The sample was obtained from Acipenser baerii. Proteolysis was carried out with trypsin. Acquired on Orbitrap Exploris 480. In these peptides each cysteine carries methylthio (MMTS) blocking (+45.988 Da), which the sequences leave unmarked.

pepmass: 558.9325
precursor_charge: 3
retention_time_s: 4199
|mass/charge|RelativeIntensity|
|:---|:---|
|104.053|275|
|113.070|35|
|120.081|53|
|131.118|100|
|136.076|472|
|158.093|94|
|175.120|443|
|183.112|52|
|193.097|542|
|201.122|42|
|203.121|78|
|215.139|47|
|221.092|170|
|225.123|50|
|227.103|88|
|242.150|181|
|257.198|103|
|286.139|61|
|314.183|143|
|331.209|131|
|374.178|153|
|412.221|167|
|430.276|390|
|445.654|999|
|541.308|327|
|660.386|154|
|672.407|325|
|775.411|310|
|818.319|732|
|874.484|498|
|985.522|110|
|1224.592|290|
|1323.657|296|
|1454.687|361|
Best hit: GYMVGSAADLLEVGVR and a calcium ion in place of two protons (+37.947 Da), position not fixed by the fragments - low, 40%
Observed mass: 1673.776 Da
Matched peaks: 175.12 [y1]; 331.21 [y3]; 430.28 [y4]; 672.41 [y6]; 1224.59 [y12]; 1323.66 [y13]; 1454.69 [y14]; 221.09 [b2]; 158.09 [y1-17]; 314.18 [y3-17]; 541.31 [y5-18]; 193.10 [a2]; 286.14 [internal EVG]; 104.05 [imm. M]; 136.08 [imm. Y]